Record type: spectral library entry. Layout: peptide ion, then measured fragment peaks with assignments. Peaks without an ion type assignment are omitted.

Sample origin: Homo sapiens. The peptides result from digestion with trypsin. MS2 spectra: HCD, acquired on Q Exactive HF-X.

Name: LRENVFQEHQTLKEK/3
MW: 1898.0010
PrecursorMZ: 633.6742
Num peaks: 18
147.112 100 y1+
258.145 73 y2-H2O+
276.155 39 y2+
442.257 53 y7++
577.293 35 b9++
612.343 52 b5+
627.670 49 p-H2O+++
628.004 74 p-NH3+++
641.322 41 b10++
691.844 64 b11++
746.439 29 y6+
748.386 23 b12++
759.416 28 b6+
812.429 29 b13++
867.942 38 b14-H2O++
883.497 23 y7+
887.467 36 b7+
1016.514 50 b8+
ID confidence: 99%